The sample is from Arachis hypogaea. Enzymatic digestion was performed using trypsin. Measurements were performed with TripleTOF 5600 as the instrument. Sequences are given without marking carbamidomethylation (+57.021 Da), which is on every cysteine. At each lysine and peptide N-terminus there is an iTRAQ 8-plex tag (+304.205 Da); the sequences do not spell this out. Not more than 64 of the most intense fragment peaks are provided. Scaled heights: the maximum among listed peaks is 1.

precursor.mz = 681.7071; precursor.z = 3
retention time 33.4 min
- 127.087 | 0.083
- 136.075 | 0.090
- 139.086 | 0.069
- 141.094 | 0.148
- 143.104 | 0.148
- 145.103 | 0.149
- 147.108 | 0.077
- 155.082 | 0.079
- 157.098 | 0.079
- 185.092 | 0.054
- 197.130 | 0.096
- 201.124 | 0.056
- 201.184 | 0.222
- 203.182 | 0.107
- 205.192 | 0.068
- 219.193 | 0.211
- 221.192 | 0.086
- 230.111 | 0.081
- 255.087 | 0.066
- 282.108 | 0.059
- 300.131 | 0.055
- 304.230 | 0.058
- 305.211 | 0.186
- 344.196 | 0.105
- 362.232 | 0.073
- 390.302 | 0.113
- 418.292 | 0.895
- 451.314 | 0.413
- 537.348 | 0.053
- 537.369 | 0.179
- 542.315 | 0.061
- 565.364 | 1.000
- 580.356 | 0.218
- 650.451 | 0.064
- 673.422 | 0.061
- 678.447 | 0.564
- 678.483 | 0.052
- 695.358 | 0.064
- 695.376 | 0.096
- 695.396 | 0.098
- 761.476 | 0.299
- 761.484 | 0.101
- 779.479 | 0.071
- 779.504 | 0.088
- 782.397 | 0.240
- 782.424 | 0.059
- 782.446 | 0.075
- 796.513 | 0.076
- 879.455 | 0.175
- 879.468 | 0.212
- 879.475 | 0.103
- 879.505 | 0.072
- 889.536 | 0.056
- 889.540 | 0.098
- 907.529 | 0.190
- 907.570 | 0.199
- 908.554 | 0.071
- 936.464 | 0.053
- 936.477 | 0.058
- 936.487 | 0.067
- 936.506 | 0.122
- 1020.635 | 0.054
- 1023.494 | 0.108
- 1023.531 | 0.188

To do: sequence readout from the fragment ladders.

Precursor at m/z 681.7071 and 3+, hence neutral mass 2042.099 Da.

y ladder, starting at 19.018 for water plus a proton, read from the C-terminus:
y1 451.314: +432.296 = K(+304.21)
y2 580.356: +129.042 = E
y3 695.396: +115.040 = D
y4 782.424: +87.028 = S
y5 879.475: +97.051 = P
y6 936.487: +57.012 = G
y7 1023.531: +87.044 = S
From the final y ion to the whole peptide (MH+): 1019.58 = residues not identified by this step

From a start of one proton (1.007), the b ions read from the N-terminal end:
b1 418.292: +417.285 = L/I with the terminal +304.21
b2 565.364: +147.072 = F
b3 678.447: +113.083 = L/I
b4 779.504: +101.057 = T
b5 907.570: +128.066 = Q
b6 1020.635: +113.065 = L/I

The peptide LFLTQLSGPSDEK is the match, with a theoretical mass of 2042.151 Da. Caveat: nothing in these steps tells L from I.

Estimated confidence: 99%
Fragment ions: 127.087 [int. GP-CO] | 155.082 [int. GP] | 157.098 [int. PS-CO] | 185.092 [int. PS] | 201.124 [int. LS] | 230.111 [int. TQ] | 305.211 [tag ion] | 390.302 [a1] | 418.292 [b1] | 451.314 [y1] | 537.369 [a2] | 565.364 [b2] | 580.356 [y2] | 650.451 [a3] | 678.447 [b3] | 695.396 [y3] | 761.484 [b4-H2O] | 779.504 [b4] | 782.424 [y4] | 879.475 [y5] | 889.540 [b5-H2O] | 907.570 [b5] | 936.487 [y6] | 1020.635 [b6] | 1023.531 [y7]